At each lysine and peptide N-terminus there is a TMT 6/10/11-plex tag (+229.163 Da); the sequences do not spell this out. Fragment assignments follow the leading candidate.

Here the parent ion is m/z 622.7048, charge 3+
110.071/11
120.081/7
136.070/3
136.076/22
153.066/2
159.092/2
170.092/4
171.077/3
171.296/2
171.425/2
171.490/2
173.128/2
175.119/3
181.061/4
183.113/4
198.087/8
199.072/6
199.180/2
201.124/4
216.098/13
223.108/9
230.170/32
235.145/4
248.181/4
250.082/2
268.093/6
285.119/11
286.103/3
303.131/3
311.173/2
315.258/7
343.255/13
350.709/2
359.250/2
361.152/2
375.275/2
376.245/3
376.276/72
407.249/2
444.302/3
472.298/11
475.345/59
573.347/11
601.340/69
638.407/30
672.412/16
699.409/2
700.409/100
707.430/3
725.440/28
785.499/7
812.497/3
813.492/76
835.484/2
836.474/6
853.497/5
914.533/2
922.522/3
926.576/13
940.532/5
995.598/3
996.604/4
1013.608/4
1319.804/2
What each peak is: 376.276 (y1 +K); 475.345 (y2 +V); 638.407 (y3 +Y); 725.440 (y4 +S); 853.497 (y5 +Q); 940.532 (y6 +S); 343.255 (b1 +I); 472.298 (b2 +E); 601.340 (b3 +E); 700.409 (b4 +V); 813.492 (b5 +L); 926.576 (b6 +L); 1013.608 (b7 +S); 359.250 (y1-NH3); 707.430 (y4-H2O); 835.484 (y5-H2O); 836.474 (y5-NH3); 922.522 (y6-H2O); 995.598 (b7-H2O); 315.258 (a1); 444.302 (a2); 573.347 (a3); 672.412 (a4); 785.499 (a5); 173.128 (internal LS-CO); 183.113 (internal LS-H2O); 198.087 (internal SQ-H2O); 201.124 (internal LS); 216.098 (internal SQ); 285.119 (internal SQS-H2O); 303.131 (internal SQS); 136.076 (Y immonium); 230.170 (whole tag); 996.604 (b7-H2O iso1)
Proposed peptide: IEEVLLSQSYVK
P(correct): 99%
PTMs: only the fixed ones | Molecular formula: C80[13C]8H146N16[15N]2O25 | Monoisotopic mass: 1865.0916 Da | Error: +0.5 ppm | Explained intensity: 87% | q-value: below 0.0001 | Protein match: Protein strawberry notch homolog 1 (SBNO1, A3KN83) | Position in protein: 545-556 | Taxon: Homo sapiens | Measured neutral mass: 1865.093 Da | Order taken from the database: none

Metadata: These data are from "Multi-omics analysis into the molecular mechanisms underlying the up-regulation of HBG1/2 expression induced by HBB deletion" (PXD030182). The sample originates from Homo sapiens. Sample conditions: strain: HUDEP2; material: cells; mixed conditions: wild type and HBB knockout. Digestion was done with trypsin. Measured on LTQ Orbitrap (HCD).